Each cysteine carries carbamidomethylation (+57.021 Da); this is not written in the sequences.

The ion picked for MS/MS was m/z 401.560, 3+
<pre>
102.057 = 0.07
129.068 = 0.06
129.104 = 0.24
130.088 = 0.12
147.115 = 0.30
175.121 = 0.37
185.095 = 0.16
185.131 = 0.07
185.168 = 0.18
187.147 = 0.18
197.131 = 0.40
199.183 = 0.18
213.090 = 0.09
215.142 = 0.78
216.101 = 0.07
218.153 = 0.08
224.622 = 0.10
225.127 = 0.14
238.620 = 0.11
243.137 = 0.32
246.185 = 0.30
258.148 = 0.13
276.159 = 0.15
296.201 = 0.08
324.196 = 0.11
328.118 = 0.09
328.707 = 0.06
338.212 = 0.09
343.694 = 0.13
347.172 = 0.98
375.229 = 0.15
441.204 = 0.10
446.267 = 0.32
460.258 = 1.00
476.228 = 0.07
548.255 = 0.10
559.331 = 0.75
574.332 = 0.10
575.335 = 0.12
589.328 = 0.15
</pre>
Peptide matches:
1. QD(-18.01)LHAPLAVEK, fairly confident
Modifications: dehydration on D2
Formula: C54H87N15O16
Calculated mass: 1201.6455 Da
Matched intensity: 19%
Bond coverage: 6 of 10
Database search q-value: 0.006
Organism: Carnobacterium divergens
Precursor neutral mass: 1201.658 Da
Order not fixed by the main ion series: Q1-H4, P6-L7
Fragment ions: immonium E at 102.057; y1-H2O at 129.104; y1-NH3 at 130.088; y1 at 147.115; b4^2 at 238.620; y2-H2O at 258.148; y2 at 276.159; y6^2 at 328.707; y3 at 375.229; y4 at 446.267; b4 at 476.228

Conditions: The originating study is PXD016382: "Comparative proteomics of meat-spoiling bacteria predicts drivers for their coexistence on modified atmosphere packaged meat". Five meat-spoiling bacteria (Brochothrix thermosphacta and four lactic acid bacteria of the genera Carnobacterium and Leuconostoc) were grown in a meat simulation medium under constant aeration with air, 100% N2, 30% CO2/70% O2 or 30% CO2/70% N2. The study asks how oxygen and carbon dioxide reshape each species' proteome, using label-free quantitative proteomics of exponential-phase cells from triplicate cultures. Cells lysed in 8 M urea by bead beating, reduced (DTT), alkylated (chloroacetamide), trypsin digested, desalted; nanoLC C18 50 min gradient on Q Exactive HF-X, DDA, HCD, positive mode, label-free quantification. Sample conditions: material: bacterial cells; medium: meat simulation medium; time: exponential growth phase. Digestion: trypsin. Setup: Q Exactive HF-X, HCD.